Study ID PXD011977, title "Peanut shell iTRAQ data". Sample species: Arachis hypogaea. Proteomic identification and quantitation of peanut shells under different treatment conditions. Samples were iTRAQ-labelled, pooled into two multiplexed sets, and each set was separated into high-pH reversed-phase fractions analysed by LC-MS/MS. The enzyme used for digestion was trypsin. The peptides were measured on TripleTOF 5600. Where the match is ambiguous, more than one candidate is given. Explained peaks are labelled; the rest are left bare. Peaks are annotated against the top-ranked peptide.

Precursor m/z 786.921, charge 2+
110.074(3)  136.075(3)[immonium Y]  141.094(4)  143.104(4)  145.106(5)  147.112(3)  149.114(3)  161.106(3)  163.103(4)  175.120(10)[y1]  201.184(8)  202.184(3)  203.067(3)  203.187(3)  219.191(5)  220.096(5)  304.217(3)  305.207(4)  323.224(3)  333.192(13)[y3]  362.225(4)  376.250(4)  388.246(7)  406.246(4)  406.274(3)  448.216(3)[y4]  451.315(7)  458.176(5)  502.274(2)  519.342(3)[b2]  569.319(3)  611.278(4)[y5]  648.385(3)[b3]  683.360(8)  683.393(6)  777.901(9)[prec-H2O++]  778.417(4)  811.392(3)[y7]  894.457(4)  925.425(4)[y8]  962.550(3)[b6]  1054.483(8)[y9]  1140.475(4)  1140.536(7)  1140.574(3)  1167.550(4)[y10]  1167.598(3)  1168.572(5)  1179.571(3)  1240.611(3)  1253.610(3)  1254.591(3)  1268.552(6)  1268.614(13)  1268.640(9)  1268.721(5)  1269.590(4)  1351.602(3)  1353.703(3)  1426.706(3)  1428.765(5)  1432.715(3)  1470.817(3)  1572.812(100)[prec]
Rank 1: [+304.2054]-TLENSLYDASR - 0.99
Matched intensity: 44%; Backbone bonds with an ion: 8 of 10; Observed mass: 1571.827 Da; Order not shown by the fragments: S5-L6, A9-S10